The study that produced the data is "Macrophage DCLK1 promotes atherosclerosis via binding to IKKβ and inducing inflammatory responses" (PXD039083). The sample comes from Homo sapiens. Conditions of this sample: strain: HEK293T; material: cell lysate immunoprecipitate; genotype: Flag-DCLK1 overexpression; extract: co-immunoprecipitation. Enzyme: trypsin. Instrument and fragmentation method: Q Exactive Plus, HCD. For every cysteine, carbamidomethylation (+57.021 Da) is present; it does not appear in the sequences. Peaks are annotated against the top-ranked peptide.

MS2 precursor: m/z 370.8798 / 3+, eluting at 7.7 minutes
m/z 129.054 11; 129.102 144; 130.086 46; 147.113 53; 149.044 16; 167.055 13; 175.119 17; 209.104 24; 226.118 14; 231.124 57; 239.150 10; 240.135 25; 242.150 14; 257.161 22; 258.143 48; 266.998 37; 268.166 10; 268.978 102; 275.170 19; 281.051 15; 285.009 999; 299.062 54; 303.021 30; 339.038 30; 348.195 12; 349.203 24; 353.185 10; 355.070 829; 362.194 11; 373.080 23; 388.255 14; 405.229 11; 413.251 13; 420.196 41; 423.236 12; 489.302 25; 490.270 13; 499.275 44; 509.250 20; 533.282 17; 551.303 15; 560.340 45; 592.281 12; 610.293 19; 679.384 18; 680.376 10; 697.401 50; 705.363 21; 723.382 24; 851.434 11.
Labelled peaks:
147.113	y1
275.170	y2
388.255	y3
489.302	y4
560.340	y5
697.401	y6
349.203	y6(2+)
413.251	y7(2+)
499.275	y9(2+)
723.382	b7
362.194	b7(2+)
129.102	y1-18
130.086	y1-17
257.161	y2-18
679.384	y6-18
680.376	y6-17
490.270	y9-18(2+)
533.282	b5-18
705.363	b7-18
353.185	b7-18(2+)
258.143	a3
Suggested sequence: LGDKHATLQK, 99%
Modifications: none | Calculated mass: 1109.6193 Da | Precursor mass error: -1.6 ppm | Matched intensity: 21% | Protein match: Transcription intermediary factor 1-beta (TRIM28, Q13263) | Protein positions: 263-272 | Organism: Homo sapiens